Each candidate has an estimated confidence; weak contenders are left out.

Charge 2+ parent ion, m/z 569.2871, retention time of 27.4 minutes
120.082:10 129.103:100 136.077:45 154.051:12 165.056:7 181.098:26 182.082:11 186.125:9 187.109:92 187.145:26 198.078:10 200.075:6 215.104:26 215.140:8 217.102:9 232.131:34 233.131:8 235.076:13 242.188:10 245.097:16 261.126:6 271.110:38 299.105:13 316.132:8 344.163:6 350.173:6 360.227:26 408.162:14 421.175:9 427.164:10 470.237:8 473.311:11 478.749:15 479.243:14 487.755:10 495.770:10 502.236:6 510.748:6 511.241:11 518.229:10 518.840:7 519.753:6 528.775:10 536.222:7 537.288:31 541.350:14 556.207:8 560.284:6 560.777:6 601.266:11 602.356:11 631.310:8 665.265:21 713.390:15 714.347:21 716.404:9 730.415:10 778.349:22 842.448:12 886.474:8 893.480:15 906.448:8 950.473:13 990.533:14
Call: M(+15.99)PYQEIKNV
Probability: 99%
Not ruled out: none
Mods: oxidation on M1; Precursor mass error: +5.3 ppm; Backbone bonds with an ion: 8 of 8; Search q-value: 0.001; Stretches of unproven order: none
Marked peaks: 136.077 -> imm Y | 181.098 -> b2-CH4SO | 215.104 -> y2-NH3 | 217.102 -> a2 | 232.131 -> y2 | 245.097 -> b2 | 344.163 -> b3-CH4SO | 360.227 -> y3 | 408.162 -> b3 | 421.175 -> internal YQE | 473.311 -> y4 | 495.770 -> y8^2 | 502.236 -> b8-NH3^2 | 510.748 -> b8^2 | 518.229 -> internal PYQE | 536.222 -> b4 | 537.288 -> precursor-CH4SO^2 | 560.284 -> precursor-H2O^2 | 560.777 -> precursor-NH3^2 | 601.266 -> b5-CH4SO | 602.356 -> y5 | 631.310 -> internal PYQEI | 665.265 -> b5 | 713.390 -> y6-NH3 | 714.347 -> b6-CH4SO | 730.415 -> y6 | 778.349 -> b6 | 842.448 -> b7-CH4SO | 893.480 -> y7 | 906.448 -> b7 | 990.533 -> y8

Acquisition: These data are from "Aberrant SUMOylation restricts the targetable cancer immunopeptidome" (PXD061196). Origin (species): Homo sapiens. Sample details: strain: Karpas-1106P; material: cells (cell line); health: primary mediastinal large B-cell lymphoma; extract: HLA class-I bound peptides (W6/32 immunopurification). These are peptides measured without any protease digest. Instrument used: Q Exactive. Fragmentation used: HCD.